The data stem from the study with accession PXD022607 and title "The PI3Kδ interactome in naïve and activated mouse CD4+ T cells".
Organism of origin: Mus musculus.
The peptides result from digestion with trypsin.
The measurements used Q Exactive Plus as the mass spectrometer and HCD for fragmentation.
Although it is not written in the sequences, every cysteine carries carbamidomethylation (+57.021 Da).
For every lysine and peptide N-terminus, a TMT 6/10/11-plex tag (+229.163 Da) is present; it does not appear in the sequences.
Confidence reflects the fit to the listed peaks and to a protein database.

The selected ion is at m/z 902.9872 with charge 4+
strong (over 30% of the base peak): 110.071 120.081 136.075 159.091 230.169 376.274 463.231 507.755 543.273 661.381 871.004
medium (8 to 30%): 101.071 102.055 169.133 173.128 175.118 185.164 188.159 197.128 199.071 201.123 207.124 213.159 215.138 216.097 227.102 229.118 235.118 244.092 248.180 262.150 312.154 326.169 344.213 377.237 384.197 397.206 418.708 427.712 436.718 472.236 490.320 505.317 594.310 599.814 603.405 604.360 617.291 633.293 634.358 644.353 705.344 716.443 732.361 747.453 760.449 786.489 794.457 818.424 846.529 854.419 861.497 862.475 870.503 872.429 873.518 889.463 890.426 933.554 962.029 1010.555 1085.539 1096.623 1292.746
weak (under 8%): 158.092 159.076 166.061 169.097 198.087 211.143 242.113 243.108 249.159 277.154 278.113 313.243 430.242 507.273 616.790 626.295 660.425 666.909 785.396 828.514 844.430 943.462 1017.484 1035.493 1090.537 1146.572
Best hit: NPNTESAAALVIYLPEVAPHPVYFPALEK 90%
Modified residues: only the fixed ones
Formula: C164[13C]8H264N36[15N]2O46
Monoisotopic mass: 3607.9696 Da
Mass error: -13.8 ppm
Intensity explained: 32%
Observed mass: 3607.920 Da
Peaks accounted for:
ion	m/z
y1	376.274
y2	505.317
y5	786.489
y6	933.554
y7	1096.623
y9	1292.746
y15++	962.029
b1	344.213
b5	785.396
b6	872.429
b7	943.462
b9	1085.539
b6-H2O	854.419
a6	844.430
int PEV	326.169
int PEVA	397.206
E immonium	102.055
H immonium	110.071
F immonium	120.081
Y immonium	136.075
tag ion	230.169